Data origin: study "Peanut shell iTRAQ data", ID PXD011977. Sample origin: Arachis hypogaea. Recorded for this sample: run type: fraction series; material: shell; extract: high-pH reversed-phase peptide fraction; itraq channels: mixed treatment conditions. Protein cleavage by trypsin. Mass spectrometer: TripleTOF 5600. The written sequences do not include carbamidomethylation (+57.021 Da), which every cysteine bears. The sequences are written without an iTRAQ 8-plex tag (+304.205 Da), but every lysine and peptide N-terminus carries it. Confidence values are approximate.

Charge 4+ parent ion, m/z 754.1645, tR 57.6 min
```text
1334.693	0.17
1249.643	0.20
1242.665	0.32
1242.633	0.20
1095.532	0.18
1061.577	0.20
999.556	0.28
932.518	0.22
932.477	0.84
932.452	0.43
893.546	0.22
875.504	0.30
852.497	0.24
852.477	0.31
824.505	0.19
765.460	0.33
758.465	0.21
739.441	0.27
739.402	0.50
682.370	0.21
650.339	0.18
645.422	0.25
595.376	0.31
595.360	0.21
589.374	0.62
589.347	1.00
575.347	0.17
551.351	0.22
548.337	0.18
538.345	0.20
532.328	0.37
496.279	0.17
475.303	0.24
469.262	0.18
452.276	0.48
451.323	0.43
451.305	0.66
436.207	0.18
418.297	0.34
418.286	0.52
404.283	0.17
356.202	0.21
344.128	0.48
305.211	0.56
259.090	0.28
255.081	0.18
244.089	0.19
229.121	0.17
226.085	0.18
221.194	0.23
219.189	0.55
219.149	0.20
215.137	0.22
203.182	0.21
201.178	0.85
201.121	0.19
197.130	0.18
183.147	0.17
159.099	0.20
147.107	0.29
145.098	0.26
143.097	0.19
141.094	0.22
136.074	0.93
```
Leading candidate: IGNPMDYATLEGTILNIQNSLK
Assignment confidence: uncertain, 60%
Runners-up: anything else, uncertain, 40%
Fragment assignments: y1+ (451.32), y5+ (893.55), b1+ (418.30), b6+ (932.48), b7+ (1095.53), b9-H2O+ (1249.64), immonium Y (136.07), whole tag (305.21)